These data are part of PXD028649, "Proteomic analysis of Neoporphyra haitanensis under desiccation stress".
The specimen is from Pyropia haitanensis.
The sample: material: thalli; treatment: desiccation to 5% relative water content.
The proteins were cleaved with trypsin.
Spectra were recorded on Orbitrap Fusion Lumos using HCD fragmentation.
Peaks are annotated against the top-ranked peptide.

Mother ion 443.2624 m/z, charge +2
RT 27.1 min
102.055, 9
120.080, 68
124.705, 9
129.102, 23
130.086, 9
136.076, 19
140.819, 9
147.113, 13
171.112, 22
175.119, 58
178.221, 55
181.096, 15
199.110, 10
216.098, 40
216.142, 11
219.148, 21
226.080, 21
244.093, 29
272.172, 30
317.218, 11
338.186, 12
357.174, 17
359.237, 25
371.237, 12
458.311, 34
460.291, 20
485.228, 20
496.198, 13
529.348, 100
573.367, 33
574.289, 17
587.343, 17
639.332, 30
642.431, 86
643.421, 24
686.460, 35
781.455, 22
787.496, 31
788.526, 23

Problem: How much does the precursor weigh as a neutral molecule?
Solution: 884.510 Da = 2 × (m/z − 1.00728).

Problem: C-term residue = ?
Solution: Arginine [R].

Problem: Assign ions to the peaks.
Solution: {"102.055": "imm E", "175.119": "y1+", "216.098": "a2+", "226.080": "b2-H2O+", "244.093": "b2+", "357.174": "b3+", "359.237": "y3+", "458.311": "y4+", "529.348": "y5+", "642.431": "y6+"}

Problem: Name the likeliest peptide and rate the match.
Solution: NELAVALR
Confidence in the match: confident

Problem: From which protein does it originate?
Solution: Uncharacterized protein (I4F81_000532, A0ACC3BJ17, Pyropia yezoensis), residues 86 to 93.

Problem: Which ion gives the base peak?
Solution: The peak at m/z 529.348 is the ion y5+, which here means the last 5 residues (AVALR), charge 1+.

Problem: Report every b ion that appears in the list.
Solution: b2 and b3.

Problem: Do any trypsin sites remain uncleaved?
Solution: Count: 0.